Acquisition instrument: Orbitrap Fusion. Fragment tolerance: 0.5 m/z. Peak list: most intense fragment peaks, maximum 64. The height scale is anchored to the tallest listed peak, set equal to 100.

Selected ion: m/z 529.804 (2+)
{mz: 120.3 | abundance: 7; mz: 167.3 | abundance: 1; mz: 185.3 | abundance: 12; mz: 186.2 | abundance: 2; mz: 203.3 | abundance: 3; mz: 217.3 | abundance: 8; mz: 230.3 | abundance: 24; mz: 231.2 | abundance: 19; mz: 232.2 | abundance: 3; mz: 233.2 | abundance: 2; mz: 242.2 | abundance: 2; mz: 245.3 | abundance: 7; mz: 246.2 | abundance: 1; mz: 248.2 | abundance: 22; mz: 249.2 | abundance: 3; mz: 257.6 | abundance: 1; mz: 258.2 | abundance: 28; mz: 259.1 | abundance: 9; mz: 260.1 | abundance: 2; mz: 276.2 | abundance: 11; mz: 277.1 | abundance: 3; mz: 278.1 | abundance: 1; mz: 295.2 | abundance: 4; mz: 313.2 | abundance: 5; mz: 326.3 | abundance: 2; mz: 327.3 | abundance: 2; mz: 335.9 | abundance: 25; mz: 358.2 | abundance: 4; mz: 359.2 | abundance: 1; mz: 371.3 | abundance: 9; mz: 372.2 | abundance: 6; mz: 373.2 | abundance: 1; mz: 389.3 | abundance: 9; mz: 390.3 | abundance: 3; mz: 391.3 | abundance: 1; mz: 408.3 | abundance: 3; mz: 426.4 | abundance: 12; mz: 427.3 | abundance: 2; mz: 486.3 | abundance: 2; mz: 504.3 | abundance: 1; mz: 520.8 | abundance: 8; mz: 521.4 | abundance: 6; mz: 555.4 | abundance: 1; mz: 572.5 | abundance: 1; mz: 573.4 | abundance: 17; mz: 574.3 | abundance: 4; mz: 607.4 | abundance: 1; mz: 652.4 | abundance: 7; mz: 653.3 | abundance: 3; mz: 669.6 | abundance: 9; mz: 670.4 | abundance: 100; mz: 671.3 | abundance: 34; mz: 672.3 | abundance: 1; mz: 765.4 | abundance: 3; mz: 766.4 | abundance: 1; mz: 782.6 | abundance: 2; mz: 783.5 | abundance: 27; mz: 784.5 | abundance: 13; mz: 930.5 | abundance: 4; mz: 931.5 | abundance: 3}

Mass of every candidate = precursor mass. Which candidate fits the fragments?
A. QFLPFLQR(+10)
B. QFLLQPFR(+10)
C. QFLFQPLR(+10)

A fits best.

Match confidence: 0.99
Fragment ions:
- y1, 185.3
- a2, 248.2
- b2-H2O, 258.2
- b2, 276.2
- y2-H2O, 295.2
- y2, 313.2
- y5^2, 335.9
- b3-H2O, 371.3
- b3, 389.3
- b3 M+1, 390.3
- y3-H2O, 408.3
- y3, 426.4
- y3 M+1, 427.3
- b4, 486.3
- p-H2O^2, 520.8
- y4, 573.4
- y4 M+1, 574.3
- y5-H2O, 652.4
- y5, 670.4
- y5 M+1, 671.3
- y6, 783.5
- y6 M+1, 784.5
- y7, 930.5
- y7 M+1, 931.5